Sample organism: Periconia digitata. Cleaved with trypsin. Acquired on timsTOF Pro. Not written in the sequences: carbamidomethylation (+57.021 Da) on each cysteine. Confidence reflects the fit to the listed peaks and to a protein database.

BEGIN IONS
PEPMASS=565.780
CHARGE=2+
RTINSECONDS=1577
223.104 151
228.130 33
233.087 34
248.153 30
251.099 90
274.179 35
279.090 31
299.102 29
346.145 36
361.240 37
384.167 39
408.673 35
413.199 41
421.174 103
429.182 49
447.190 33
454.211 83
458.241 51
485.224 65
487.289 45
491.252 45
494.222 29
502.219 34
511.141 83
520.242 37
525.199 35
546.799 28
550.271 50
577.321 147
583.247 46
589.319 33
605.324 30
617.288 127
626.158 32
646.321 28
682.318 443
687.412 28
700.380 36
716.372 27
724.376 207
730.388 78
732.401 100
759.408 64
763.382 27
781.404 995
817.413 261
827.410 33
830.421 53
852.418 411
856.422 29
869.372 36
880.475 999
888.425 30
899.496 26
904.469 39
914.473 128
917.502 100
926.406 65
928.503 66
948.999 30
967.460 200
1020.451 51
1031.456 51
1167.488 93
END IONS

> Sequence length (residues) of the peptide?
10 residues in total.

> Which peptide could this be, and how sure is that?
SYVGFDTITK (98%)

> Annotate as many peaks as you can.
223.104 is a2, 233.087 is b2-H2O, 251.099 is b2, 361.240 is y3, 577.321 is y5, 724.376 is y6, 763.382 is y7-H2O, 781.404 is y7, 880.475 is y8

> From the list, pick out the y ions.
y3, y5, y6, y7 and y8.

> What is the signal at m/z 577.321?
The identity of the m/z 577.321 peak is y5: the last 5 residues (DTITK), charge 1+.

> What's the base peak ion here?
The ion at m/z 880.475 is y8, corresponding to the last 8 residues (VGFDTITK), charge 1+.

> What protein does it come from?
Septin-type G domain-containing protein (PDIGIT_LOCUS11857, A0A9W4UL99), residues 16 to 25.